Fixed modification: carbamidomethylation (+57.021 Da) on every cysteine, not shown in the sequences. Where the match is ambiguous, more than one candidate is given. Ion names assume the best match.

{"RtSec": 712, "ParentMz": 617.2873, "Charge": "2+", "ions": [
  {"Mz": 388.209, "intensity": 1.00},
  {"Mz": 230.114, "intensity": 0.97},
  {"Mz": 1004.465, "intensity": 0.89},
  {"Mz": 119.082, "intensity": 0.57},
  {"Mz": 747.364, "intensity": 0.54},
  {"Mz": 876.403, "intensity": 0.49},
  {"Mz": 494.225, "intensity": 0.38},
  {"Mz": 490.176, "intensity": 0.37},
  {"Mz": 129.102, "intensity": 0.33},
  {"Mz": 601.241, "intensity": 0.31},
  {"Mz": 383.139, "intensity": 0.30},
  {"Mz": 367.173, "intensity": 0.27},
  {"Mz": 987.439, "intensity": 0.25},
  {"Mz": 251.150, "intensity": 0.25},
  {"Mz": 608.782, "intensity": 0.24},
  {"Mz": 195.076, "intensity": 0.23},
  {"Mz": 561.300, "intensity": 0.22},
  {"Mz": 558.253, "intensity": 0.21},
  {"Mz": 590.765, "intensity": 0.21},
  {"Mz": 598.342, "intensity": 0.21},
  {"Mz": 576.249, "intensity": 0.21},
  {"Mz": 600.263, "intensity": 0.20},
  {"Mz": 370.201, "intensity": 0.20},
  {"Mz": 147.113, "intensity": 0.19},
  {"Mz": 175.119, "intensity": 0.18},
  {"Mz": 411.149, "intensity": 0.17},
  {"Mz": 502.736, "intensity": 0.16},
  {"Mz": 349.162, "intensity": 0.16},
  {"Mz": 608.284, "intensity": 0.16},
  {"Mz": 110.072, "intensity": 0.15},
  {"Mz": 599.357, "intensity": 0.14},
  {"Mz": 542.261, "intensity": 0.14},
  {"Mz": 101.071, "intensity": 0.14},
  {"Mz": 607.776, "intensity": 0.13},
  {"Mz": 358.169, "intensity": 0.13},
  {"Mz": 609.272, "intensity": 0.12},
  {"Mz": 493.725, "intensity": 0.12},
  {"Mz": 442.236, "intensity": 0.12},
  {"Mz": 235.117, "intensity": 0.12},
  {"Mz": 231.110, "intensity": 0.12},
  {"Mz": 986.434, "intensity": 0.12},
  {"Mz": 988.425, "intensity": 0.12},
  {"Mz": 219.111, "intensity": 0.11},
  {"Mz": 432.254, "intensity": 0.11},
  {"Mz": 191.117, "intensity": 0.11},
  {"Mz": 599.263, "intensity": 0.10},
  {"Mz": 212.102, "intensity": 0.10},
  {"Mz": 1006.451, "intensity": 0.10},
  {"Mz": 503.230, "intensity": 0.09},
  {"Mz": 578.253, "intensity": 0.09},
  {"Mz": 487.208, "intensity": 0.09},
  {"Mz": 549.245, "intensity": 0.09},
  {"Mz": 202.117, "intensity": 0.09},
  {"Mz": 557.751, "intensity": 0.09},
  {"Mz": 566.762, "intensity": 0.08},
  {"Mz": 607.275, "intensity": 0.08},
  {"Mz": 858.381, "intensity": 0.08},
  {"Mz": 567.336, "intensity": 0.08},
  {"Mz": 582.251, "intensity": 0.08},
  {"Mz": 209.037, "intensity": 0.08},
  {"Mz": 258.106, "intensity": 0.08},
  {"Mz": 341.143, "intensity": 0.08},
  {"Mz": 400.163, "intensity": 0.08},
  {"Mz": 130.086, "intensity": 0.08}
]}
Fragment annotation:
147.113  y1 +K
432.254  y3 +RE
561.300  y4 +E
747.364  y6 +GE
876.403  y7 +E
1004.465  y8 +Q
502.736  y8²⁺
566.762  y9²⁺ +Q
230.114  b2 +TQ
358.169  b3 +Q
487.208  b4 +E
129.102  y1-H2O
130.086  y1-NH3
987.439  y8-NH3
493.725  y8-H2O²⁺
494.225  y8-NH3²⁺
558.253  y9-NH3²⁺
212.102  b2-H2O
341.143  b3-NH3
202.117  a2
608.284  parent-H2O²⁺
608.782  parent-NH3²⁺
258.106  int(QE)
101.071  imm Q
Candidate: TQQEGEEREK (high)
PTMs: none
Molecular formula: C48H80N16O22
Theoretical neutral mass: 1232.5633 Da
Precursor mass error: -2.6 ppm
Bonds covered: 7 of 9
Neutral mass: 1232.560 Da

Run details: The material is from Homo sapiens. Conditions of this sample: material: cell line; strain: A2780. The protein sample was treated with trypsin for digestion. MS2 fragmentation method: HCD.